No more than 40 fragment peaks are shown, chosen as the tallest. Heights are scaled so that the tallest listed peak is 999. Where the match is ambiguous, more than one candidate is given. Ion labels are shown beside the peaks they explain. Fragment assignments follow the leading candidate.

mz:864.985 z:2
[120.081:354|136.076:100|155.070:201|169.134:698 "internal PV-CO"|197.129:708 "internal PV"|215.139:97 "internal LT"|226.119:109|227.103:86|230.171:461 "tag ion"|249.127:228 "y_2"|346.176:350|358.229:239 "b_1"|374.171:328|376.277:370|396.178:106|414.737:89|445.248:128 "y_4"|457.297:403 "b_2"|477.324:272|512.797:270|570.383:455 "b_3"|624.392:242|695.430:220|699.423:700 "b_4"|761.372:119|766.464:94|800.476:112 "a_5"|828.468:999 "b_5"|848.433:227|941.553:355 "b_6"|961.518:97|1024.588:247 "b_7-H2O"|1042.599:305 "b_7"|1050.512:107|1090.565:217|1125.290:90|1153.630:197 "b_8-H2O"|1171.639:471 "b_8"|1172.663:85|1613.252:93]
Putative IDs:
- [+229.1629]-QVLEELTELPVMV, probability 99%
Chemical formula: C75[13C]4H134N15[15N]O24S | Backbone bonds with an ion: 10 of 12 | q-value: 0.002 | Neutral mass: 1727.955 Da | Order taken from the database: P10-V11, M12-V13

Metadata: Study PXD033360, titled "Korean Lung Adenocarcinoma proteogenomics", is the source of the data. Derived from Homo sapiens. Recorded for this sample: material: lung tissue; clinical group: never-smoker lung adenocarcinoma without EGFR or ALK alteration; extract: tryptic peptides, high-pH reversed-phase fraction, global proteome; fraction: 12. Protease: trypsin. The spectra come from Q Exactive, and fragmentation was by HCD.